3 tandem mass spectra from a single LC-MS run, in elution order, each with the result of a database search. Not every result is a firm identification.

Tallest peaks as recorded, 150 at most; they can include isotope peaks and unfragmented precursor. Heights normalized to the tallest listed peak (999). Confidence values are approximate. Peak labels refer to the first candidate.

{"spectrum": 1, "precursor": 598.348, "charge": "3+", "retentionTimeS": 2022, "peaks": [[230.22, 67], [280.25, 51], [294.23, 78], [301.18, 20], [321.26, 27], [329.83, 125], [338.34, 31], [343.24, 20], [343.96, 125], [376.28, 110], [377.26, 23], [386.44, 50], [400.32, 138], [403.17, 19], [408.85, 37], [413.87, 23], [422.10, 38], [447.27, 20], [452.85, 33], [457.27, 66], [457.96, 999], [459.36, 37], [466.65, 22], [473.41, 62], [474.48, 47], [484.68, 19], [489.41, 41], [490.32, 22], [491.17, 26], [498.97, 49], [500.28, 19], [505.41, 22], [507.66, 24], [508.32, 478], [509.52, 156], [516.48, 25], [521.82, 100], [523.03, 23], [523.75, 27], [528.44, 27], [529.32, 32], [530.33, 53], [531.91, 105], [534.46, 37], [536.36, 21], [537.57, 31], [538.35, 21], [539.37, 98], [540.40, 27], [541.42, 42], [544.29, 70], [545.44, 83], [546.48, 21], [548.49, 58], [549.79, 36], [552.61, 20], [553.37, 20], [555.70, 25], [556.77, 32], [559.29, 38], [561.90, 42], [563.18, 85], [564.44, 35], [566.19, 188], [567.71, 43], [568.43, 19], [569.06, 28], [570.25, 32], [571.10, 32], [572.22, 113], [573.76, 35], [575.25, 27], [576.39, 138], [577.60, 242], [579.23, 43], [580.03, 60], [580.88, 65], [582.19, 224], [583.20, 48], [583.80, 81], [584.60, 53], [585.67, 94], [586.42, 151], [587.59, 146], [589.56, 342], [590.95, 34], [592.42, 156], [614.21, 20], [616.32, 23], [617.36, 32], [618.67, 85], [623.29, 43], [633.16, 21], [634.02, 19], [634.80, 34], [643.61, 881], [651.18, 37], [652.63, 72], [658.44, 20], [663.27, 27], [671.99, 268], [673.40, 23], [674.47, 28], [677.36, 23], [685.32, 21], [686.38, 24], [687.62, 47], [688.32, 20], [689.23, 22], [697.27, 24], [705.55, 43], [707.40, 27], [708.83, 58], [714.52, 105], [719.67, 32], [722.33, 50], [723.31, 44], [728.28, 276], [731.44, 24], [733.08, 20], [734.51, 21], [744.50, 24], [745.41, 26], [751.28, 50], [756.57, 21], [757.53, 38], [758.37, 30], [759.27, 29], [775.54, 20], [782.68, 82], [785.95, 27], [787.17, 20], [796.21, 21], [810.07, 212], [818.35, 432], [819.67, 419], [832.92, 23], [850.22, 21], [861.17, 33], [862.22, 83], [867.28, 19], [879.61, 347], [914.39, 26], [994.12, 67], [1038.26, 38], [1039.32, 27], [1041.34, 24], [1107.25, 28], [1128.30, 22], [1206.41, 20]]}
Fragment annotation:
m/z 338.34: y2 +YR
m/z 508.32: y4 +GL
m/z 376.28: y6^2 +QN[+0.9840]
m/z 879.61: y7 +Q
m/z 343.96: b2^2 +[+229.1629]-K[+229.1629]V
m/z 400.32: b3^2 +I
m/z 457.96: b4^2 +D
m/z 521.82: b5^2 +Q
m/z 643.61: b7^2 +QN[+0.9840]
m/z 671.99: b8^2 +G
m/z 810.07: b10^2 +LY
m/z 545.44: y9-H2O^2
m/z 782.68: b3-NH3
m/z 592.42: precursor-H2O^3
What it could be:
1. [+229.1629]-K[+229.1629]VIDQQN[+0.9840]GLYR (prob. 0.99)

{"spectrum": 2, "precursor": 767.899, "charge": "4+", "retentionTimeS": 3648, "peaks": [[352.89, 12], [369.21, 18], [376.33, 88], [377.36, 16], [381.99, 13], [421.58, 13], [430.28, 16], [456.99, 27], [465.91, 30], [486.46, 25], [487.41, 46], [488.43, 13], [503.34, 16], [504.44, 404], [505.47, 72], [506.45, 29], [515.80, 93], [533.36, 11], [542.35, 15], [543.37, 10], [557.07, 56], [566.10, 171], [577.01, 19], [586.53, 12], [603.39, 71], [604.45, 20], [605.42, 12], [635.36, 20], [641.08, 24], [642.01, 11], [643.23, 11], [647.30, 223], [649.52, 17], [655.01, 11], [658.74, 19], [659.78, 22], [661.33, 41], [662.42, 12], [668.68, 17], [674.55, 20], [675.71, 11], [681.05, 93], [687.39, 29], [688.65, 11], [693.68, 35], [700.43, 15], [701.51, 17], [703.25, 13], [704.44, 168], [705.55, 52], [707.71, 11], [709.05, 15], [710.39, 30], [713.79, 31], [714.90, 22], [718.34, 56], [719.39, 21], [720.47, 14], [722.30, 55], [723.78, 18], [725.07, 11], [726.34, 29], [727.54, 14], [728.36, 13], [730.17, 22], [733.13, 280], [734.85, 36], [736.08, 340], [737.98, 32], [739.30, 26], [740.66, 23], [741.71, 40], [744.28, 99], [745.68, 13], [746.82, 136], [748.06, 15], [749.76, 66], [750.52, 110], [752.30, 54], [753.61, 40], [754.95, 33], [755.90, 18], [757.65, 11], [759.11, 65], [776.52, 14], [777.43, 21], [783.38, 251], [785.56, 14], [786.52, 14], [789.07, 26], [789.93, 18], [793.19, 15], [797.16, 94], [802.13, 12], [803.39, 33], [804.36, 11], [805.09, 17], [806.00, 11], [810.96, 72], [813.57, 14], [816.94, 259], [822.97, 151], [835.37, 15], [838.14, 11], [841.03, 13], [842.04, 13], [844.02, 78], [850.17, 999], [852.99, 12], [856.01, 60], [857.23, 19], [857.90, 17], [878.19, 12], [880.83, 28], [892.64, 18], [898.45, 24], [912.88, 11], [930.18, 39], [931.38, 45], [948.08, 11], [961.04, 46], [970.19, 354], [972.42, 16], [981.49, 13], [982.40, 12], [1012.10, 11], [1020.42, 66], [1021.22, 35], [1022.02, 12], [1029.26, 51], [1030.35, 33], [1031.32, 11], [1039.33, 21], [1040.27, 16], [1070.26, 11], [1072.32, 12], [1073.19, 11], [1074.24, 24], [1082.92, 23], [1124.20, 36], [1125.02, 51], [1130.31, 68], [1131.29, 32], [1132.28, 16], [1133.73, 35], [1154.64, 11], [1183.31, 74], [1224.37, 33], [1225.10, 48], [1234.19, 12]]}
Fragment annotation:
m/z 376.33: y1 +K[+229.1629]
m/z 504.44: y2 +Q
m/z 603.39: y3 +V
m/z 704.44: y4 +T
m/z 803.39: y5 +V
m/z 970.19: y16^2
m/z 661.33: b4
m/z 566.10: b9^2
m/z 744.28: b5-H2O
m/z 377.36: y1 13C
m/z 505.47: y2 13C
m/z 604.45: y3 13C
m/z 662.42: b4 13C
m/z 705.55: y4 13C
m/z 804.36: y5 13C
What it could be:
1. [+229.1629]-DSTQTPAVTPQSQPATTDSTVTVQK[+229.1629] with a sodium ion in place of a proton (+21.982 Da); the site is not settled (prob. 0.90)

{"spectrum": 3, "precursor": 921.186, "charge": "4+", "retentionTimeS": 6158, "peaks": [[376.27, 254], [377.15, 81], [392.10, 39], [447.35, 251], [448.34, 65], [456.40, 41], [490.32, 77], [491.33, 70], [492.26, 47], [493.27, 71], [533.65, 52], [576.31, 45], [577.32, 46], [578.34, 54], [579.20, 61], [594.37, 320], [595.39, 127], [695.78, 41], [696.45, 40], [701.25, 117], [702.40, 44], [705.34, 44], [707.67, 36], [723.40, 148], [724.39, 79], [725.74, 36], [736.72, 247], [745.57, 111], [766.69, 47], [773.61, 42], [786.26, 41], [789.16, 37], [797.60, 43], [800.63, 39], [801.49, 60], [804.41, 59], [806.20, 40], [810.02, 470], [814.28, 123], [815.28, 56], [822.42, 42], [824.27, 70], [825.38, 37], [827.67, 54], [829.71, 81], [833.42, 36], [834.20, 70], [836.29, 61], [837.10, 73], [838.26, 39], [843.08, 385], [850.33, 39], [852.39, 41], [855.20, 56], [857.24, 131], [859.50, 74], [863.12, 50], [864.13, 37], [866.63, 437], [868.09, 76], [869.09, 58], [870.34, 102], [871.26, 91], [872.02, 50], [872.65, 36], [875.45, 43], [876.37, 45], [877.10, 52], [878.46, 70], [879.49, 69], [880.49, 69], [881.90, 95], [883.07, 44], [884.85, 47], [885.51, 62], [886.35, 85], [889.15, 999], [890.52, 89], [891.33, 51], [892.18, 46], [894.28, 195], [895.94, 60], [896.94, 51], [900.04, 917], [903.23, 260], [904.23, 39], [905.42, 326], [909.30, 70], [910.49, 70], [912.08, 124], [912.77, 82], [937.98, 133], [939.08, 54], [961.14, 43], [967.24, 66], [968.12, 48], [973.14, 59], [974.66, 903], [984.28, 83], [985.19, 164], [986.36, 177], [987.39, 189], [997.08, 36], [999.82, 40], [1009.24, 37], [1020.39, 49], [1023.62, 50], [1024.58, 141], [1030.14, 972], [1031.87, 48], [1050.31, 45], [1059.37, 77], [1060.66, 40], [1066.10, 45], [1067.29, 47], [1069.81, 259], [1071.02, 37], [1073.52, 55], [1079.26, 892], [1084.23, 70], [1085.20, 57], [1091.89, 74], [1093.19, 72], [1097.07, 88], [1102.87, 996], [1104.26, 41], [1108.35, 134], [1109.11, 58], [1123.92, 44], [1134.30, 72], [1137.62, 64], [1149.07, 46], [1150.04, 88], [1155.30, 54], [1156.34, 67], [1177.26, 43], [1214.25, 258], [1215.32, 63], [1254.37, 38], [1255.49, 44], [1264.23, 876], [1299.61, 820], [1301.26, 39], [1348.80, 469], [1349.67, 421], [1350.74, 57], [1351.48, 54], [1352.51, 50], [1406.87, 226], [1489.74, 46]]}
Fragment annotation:
m/z 376.27: y1 +K[+229.1629]
m/z 447.35: y2 +A
m/z 594.37: y3 +F
m/z 723.40: y4 +E
m/z 870.34: y5 +M[+15.9949]
m/z 984.28: b15^2
m/z 1150.04: b18^2 +SED
m/z 810.02: b19^3 +E
m/z 1264.23: b20^2 +V
m/z 1299.61: b21^2 +A
m/z 900.04: b22^3 +V
m/z 1406.87: b23^2 +D
m/z 987.39: b24^3 +M[+15.9949]
m/z 1030.14: b25^3 +E
m/z 1079.26: b26^3 +F
m/z 1102.87: b27^3 +A
m/z 377.15: y1 13C
m/z 448.34: y2 13C
m/z 595.39: y3 13C
m/z 724.39: y4 13C
What it could be:
1. [+229.1629]-HSVEVTN[+0.9840]C[+57.0215]FSVPHNESEDEVAVDM[+15.9949]EFAK[+229.1629] (prob. 0.55)
2. [+229.1629]-HSVEVTNC[+57.0215]FSVPHN[+0.9840]ESEDEVAVDM[+15.9949]EFAK[+229.1629] (prob. 0.30)
The peaks do not settle the modification site.

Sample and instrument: Material from Homo sapiens was analysed. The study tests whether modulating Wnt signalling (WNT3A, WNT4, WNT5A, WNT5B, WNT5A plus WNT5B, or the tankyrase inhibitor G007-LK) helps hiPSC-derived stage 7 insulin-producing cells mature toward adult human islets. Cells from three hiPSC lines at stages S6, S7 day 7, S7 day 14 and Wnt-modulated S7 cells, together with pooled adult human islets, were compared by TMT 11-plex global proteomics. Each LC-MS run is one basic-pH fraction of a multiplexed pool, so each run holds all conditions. Recorded for this sample: run type: fraction series; material: hiPSC-derived pancreatic endocrine cells and adult pancreatic islets (mixed in TMT pool); extract: basic pH reversed-phase peptide fraction. Enzymatic digestion was performed using trypsin. These are CID spectra acquired on Orbitrap Fusion. Expect fragment mass errors of up to 0.5 m/z.